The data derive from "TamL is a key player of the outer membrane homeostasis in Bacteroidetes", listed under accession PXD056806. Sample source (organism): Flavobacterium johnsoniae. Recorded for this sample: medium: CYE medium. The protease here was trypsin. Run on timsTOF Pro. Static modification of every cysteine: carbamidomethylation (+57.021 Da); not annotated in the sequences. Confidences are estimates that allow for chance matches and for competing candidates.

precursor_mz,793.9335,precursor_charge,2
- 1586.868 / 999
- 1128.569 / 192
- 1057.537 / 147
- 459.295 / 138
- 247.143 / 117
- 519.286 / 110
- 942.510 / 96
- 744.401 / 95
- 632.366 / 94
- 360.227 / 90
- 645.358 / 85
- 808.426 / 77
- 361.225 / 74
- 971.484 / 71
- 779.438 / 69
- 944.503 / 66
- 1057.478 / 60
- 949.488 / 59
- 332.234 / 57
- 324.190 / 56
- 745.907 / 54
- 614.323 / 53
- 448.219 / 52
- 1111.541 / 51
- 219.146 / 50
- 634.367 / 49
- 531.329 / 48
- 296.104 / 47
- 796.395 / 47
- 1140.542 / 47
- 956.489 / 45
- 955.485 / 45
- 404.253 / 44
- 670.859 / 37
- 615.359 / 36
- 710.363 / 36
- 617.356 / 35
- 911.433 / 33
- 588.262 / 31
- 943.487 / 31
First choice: VFIVADYFIDTRK, probability 0.99
Elemental formula: C76H115N17O20
Monoisotopic mass: 1585.8504 Da
Precursor error: +1.3 ppm
Intensity explained: 45%
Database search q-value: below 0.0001
Source protein: TonB-linked outer membrane protein, SusC/RagA family (SAMN05444388_105177, A0A1M5NZ50)
Taxon: Flavobacterium johnsoniae
Observed mass: 1585.852 Da
Interpreted peaks:
519.286	y4
632.366	y5 +I
779.438	y6 +F
942.510	y7 +Y
1057.537	y8 +D
1128.569	y9 +A
614.323	y10 2+ +V
670.859	y11 2+ +I
744.401	y12 2+ +F
247.143	b2 +VF
360.227	b3 +I
459.295	b4 +V
645.358	b6 +AD
808.426	b7 +Y
955.485	b8 +F
1111.541	y9-NH3
219.146	a2
332.234	a3
956.489	b8 M+1